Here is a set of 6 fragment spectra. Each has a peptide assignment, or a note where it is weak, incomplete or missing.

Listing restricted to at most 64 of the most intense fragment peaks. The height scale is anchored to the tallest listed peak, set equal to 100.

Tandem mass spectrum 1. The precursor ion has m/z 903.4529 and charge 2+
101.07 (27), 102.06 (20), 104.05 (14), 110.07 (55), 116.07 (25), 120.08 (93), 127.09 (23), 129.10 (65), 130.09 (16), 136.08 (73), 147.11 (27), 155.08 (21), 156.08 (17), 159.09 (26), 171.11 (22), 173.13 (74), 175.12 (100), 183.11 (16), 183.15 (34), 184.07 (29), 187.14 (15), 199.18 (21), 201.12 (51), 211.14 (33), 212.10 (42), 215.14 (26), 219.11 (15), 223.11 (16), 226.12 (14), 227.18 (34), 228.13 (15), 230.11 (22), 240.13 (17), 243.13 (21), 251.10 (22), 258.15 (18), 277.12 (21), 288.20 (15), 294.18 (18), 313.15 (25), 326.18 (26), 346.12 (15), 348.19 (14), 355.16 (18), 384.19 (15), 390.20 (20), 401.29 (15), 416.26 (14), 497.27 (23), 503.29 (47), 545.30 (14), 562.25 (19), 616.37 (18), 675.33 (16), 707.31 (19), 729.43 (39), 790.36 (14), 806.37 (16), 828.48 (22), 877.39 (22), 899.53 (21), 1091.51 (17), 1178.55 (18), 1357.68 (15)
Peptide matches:
  ATGATLLSTLSDLNGDEK | 90%
Molecular formula: C75H128N20O31
Ion assignments:
102.06 → immonium E
129.10 → y1-H2O
130.09 → y1-NH3
147.11 → y1
155.08 → b2-H2O
212.10 → b3-H2O
230.11 → b3
258.15 → y2-H2O
384.19 → b5-H2O
497.27 → b6-H2O
562.25 → y5
675.33 → y6
790.36 → y7
877.39 → y8
1091.51 → y10
1178.55 → y11

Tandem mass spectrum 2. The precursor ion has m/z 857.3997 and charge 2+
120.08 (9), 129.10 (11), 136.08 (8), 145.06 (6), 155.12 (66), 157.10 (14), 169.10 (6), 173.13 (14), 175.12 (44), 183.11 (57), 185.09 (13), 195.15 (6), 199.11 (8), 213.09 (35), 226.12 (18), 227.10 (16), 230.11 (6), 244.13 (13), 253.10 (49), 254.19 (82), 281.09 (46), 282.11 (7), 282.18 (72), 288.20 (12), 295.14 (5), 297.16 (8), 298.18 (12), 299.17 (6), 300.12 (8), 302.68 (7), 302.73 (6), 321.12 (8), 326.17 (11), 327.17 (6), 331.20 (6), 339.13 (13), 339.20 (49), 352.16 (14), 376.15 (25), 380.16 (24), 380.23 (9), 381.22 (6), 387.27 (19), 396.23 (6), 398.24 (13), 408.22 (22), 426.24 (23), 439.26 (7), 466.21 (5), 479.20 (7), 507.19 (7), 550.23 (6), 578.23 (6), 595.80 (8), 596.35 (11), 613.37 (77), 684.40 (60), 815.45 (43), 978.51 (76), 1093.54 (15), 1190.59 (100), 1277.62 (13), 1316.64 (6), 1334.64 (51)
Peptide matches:
  S[+79.9663]IVGSPDYMAPEVLR | 99%
Molecular formula: C72H117N18O26PS
Ion assignments:
129.10 → VG-CO internal
136.08 → immonium Y
145.06 → GS internal
157.10 → VG internal
169.10 → AP internal
175.12 → y1
183.11 → b2-H3PO4
185.09 → SP internal
199.11 → PE-CO internal
213.09 → PD internal
226.12 → VGS-H2O internal
227.10 → PE internal
244.13 → VGS internal
253.10 → a2
281.09 → b2
282.11 → SPD-H2O internal
282.18 → b3-H3PO4
288.20 → y2
300.12 → SPD internal
326.17 → PEV internal
339.20 → b4-H3PO4
352.16 → a3
376.15 → PDY internal
380.16 → b3
387.27 → y3
408.22 → y7 2+
426.24 → b5-H3PO4
439.26 → PEVL internal
507.19 → PDYM internal
578.23 → PDYMA internal
595.80 → y10 2+
596.35 → y5-NH3
613.37 → y5
684.40 → y6
815.45 → y7
978.51 → y8
1093.54 → y9
1190.59 → y10
1277.62 → y11
1316.64 → y12-H2O
1334.64 → y12

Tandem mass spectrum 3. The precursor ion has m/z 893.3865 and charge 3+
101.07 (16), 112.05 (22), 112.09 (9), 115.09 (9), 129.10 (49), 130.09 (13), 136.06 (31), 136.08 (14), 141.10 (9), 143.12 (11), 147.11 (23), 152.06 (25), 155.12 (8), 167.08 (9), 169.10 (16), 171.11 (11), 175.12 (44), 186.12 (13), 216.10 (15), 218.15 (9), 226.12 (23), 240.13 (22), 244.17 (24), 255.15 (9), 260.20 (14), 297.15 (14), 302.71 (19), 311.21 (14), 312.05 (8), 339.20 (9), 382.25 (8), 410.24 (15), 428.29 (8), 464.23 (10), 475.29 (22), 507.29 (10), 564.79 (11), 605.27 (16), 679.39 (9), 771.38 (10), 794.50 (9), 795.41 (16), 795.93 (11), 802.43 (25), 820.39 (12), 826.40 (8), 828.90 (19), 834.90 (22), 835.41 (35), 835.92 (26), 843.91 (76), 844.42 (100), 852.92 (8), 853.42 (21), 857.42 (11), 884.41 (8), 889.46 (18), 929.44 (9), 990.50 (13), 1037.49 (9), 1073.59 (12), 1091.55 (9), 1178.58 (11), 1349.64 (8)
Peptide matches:
  GLS[+79.9663]GLSQSNDASVSS[+79.9663]PAAERDDAKR | 40%
  GLS[+79.9663]GLSQSNDAS[+79.9663]VSSPAAERDDAKR | 20%
  GLS[+79.9663]GLSQSNDASVS[+79.9663]SPAAERDDAKR | 10%
  GLSGLS[+79.9663]QSNDASVSS[+79.9663]PAAERDDAKR | 10%
Ion assignments (best match):
101.07 → immonium Q
112.09 → immonium R-NH3
143.12 → a2
171.11 → b2
175.12 → y1
240.13 → b3-H3PO4
297.15 → b4-H3PO4
410.24 → b5-H3PO4
564.79 → y10 2+
826.40 → b9-H3PO4
828.90 → y16-H3PO4 2+
929.44 → y18-H3PO4 2+

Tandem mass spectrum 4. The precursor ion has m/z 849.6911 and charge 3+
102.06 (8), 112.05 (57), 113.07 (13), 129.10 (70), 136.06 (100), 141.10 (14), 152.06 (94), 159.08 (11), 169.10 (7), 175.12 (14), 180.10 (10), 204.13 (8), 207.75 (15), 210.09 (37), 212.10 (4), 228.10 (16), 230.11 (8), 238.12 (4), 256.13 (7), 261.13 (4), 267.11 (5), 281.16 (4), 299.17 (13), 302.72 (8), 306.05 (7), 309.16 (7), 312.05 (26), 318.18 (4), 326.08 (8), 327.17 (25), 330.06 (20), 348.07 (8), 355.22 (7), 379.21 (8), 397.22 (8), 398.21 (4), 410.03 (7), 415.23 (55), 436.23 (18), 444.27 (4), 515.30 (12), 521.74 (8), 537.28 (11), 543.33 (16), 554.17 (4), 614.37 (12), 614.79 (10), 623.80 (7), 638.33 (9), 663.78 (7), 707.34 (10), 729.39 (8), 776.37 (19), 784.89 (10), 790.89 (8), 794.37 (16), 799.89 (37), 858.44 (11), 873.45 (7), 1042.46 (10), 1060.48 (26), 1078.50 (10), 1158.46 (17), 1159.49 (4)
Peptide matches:
  KLMAATQEES[+79.9663]DEEM[+15.9949]EDAKPNGK | 85%
Molecular formula: C99H164N27O45PS2
Ion assignments:
102.06 → immonium E
129.10 → y1-H2O
204.13 → y2
299.17 → y6-NH3 2+
318.18 → y3
355.22 → b3-H2O
397.22 → y4-H2O
398.21 → y4-NH3
415.23 → y4
444.27 → b4
515.30 → b5
543.33 → y5
614.37 → y6
729.39 → y7
858.44 → y8
873.45 → b8

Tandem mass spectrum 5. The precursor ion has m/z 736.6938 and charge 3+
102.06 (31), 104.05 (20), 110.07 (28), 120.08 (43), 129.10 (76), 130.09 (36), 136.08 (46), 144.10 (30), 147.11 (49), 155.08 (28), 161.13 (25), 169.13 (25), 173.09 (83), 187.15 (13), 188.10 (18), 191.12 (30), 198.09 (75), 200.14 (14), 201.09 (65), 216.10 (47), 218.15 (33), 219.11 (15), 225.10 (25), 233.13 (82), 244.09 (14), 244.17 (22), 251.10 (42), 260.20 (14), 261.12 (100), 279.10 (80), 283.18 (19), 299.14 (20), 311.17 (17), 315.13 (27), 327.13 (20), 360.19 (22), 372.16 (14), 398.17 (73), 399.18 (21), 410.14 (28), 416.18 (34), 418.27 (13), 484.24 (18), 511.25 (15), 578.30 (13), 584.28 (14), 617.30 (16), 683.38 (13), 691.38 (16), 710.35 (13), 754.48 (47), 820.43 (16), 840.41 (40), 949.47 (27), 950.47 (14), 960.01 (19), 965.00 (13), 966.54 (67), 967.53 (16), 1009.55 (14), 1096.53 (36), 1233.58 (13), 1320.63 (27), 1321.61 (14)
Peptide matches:
  AENTIPYVSHFEELC[+57.0215]SLAK | 99%
Molecular formula: C98H150N24O32S
Ion assignments:
102.06 → immonium E
110.07 → immonium H
120.08 → immonium F
129.10 → y1-H2O
130.09 → y1-NH3
136.08 → immonium Y
147.11 → y1
173.09 → a2
200.14 → y2-H2O
201.09 → b2
218.15 → y2
315.13 → b3
360.19 → PYV internal
398.17 → b4-H2O
416.18 → b4
418.27 → y4
511.25 → b5-H2O
578.30 → y5
584.28 → PYVSH internal
617.30 → y10 2+
691.38 → y6
710.35 → y12 2+
820.43 → y7
840.41 → y14 2+
949.47 → y8
1096.53 → y9
1320.63 → y11

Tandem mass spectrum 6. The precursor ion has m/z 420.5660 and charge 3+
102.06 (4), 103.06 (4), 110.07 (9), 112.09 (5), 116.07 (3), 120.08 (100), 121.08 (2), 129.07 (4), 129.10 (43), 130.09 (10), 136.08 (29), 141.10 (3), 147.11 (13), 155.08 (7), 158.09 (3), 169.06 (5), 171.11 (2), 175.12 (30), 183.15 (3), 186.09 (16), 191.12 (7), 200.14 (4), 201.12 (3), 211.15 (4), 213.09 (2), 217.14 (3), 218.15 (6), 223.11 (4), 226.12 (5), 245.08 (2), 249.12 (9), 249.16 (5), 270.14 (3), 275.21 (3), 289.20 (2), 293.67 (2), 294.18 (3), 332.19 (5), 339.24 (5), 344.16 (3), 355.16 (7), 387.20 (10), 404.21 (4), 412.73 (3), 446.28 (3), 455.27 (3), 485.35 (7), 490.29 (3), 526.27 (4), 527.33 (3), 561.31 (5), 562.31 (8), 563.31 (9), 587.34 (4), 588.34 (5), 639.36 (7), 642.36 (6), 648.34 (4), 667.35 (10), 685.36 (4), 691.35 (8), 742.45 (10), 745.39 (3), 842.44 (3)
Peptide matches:
  AFAKPPPATMTK | 90%
Molecular formula: C58H94N14O15S
Ion assignments:
116.07 → y2-NH3 2+
120.08 → immonium F
129.10 → y1-H2O
130.09 → y1-NH3
147.11 → y1
191.12 → a2
270.14 → PAT internal
412.73 → y8-H2O 2+
648.34 → y6
745.39 → y7
842.44 → y8

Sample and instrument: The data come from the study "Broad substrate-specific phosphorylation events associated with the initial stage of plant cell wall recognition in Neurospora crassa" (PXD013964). The sample was sourced from Neurospora crassa. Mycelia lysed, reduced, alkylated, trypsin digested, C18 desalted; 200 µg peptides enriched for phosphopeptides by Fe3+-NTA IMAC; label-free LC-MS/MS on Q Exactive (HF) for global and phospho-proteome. The enzyme used for digestion was trypsin.